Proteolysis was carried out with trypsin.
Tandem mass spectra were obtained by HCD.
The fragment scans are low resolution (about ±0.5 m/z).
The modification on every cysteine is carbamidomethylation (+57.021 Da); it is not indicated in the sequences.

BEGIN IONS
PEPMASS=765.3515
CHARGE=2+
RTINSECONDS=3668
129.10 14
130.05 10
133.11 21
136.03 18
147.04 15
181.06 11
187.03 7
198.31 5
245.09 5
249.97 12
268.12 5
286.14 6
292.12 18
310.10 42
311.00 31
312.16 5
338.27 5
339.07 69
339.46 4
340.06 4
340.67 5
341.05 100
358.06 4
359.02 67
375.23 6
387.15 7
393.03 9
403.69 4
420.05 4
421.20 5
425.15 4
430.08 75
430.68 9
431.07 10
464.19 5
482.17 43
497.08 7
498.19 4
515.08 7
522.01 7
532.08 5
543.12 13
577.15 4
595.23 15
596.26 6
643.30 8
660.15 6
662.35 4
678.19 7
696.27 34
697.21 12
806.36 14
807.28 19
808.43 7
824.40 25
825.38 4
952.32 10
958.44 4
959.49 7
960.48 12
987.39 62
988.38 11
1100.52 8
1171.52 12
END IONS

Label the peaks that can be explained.
y_1-H2O+ at 129.10 | imm Y at 136.03 | y_1+ at 147.04 | b_2-H2O+ at 181.06 | y_2-H2O+ at 292.12 | y_2+ at 310.10 | b_3-H2O+ at 341.05 | b_3+ at 359.02 | y_3+ at 425.15 | b_4+ at 430.08 | y_4-H2O+ at 464.19 | y_4+ at 482.17 | a_5+ at 515.08 | b_5+ at 543.12 | y_5+ at 595.23 | y_5+ M+1 at 596.26 | y_6+ at 696.27 | y_6+ M+1 at 697.21 | y_7-H2O+ at 806.36 | y_7-NH3+ at 807.28 | y_7-NH3+ M+1 at 808.43 | y_7+ at 824.40 | y_7+ M+1 at 825.38 | y_8+ at 987.39 | y_8+ M+1 at 988.38 | y_9+ at 1100.52 | y_10+ at 1171.52

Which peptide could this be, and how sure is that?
{"(pyro)-QSCALYQTLGDYK": "99%"}

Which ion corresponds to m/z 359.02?
That's b_3+ at m/z 359.02, in other words the first 3 residues (QSC), charge 1+.

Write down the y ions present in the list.
y1, y2, y3, y4, y5, y6, y7, y8, y9 and y10.

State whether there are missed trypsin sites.
Count: 0.